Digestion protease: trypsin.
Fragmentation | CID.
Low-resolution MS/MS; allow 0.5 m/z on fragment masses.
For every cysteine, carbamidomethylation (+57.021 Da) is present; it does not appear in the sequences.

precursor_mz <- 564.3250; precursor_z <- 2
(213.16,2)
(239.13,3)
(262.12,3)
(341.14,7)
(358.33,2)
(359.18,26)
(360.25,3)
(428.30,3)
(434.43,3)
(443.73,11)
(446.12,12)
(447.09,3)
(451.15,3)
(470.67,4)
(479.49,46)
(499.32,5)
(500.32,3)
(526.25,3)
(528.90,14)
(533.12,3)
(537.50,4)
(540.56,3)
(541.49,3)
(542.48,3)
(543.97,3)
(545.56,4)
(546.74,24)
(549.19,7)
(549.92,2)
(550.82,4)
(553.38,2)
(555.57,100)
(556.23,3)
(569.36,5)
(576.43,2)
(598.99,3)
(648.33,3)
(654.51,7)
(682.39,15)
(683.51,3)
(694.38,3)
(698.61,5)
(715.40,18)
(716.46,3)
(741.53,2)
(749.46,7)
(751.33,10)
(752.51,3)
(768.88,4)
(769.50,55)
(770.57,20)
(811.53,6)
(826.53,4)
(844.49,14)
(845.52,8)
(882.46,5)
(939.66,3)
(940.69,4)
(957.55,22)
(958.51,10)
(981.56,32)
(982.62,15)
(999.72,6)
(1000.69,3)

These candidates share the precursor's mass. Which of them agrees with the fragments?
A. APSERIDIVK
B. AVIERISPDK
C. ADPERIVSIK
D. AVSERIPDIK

B (AVIERISPDK).

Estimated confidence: 99%
Annotation: y2 = 262.12, y3 = 359.18, y4 = 446.12, y6 = 715.40, y7 = 844.49, y8 = 957.55, y8^2 = 479.49, y9^2 = 528.90, b5 = 569.36, b6 = 682.39, b7 = 769.50, b9 = 981.56, y3-18 = 341.14, y4-18 = 428.30, y7-18 = 826.53, b7-18 = 751.33, precursor-18^2 = 555.57, y3 isotope = 360.25, y4 isotope = 447.09, b6 isotope = 683.51, y6 isotope = 716.46, b7 isotope = 770.57, y7 isotope = 845.52, y8 isotope = 958.51, b9 isotope = 982.62